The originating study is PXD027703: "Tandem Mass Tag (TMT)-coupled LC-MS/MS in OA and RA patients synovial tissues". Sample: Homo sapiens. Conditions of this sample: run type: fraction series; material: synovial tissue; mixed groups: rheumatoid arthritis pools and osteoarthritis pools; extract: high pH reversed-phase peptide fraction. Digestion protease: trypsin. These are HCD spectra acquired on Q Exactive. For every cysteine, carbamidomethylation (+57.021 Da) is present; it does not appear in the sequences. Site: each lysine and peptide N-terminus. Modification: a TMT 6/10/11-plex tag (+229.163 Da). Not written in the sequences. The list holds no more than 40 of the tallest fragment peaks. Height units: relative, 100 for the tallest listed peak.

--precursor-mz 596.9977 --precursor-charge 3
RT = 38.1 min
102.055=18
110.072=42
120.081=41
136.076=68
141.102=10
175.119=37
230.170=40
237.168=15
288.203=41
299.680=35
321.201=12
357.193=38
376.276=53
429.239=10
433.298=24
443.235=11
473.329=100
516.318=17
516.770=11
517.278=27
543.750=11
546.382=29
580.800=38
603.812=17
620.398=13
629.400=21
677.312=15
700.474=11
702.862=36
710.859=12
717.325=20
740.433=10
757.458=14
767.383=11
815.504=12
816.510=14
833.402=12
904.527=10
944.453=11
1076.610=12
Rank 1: RPDDTAFQIVELR, near certain
Calculated mass: 1787.9733 Da
Bonds covered: 8 of 12
From protein: SUN domain-containing protein 1 (SUN1, O94901)
Precursor neutral mass: 1787.971 Da
Annotated peaks:
ion	m/z
imm. E	102.06
imm. F	120.08
y1	175.12
intact tag	230.17
y2	288.20
b3++	299.68
b4++	357.19
b6++	443.24
y4	516.32
b7++	516.77
b8++	580.80
y5	629.40
y6-NH3	740.43
y6	757.46
y7	904.53
y9	1076.61
Probable co-eluting peptide: ATDCVGHDVVTLLR, charge 3, m/z 595.66; its peaks: b4 677.31, y6 700.47, y7 815.50, b6 833.40